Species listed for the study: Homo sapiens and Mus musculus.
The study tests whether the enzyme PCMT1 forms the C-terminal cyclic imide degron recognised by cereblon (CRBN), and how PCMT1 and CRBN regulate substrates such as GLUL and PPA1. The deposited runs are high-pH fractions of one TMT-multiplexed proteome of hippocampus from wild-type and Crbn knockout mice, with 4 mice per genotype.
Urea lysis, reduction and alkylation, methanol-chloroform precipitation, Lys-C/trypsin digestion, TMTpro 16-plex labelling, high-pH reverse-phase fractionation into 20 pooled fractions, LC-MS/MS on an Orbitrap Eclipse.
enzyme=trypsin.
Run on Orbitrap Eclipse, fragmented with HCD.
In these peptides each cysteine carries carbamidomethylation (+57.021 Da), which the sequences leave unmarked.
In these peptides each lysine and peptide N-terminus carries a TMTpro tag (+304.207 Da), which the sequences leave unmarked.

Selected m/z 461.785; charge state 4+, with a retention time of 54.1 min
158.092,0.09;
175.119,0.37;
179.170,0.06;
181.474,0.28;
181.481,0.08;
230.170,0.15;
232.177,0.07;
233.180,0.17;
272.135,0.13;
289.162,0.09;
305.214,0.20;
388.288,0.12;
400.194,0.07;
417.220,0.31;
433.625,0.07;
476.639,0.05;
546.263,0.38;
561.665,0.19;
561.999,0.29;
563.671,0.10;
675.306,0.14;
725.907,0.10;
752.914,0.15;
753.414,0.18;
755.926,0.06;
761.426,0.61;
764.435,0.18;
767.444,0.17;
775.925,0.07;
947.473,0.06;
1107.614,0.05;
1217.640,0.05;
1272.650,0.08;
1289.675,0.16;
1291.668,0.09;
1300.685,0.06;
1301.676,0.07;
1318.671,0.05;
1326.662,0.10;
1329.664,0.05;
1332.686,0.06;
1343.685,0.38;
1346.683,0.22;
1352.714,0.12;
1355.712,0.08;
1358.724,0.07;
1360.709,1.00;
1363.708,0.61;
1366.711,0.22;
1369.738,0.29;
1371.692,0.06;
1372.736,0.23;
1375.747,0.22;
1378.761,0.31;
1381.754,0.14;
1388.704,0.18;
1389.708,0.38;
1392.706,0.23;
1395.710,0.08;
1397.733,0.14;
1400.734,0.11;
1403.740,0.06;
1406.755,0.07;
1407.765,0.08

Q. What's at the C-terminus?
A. R, that is, arginine.

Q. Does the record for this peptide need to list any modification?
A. No reportable modification.

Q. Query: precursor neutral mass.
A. With 1.00728 as the proton mass, (m/z − 1.00728) × 4 = 1843.111 Da.

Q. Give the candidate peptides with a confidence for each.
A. KKEEQNR
Probability: 99%

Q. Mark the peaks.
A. y4 546.263; y1 175.119; y3 417.220; intact tag 305.214; y5 675.306; y2-NH3 272.135; y2 289.162; y1-NH3 158.092; y3-NH3 400.194; b3 3+ 433.625; b4 3+ 476.639; y6 1107.614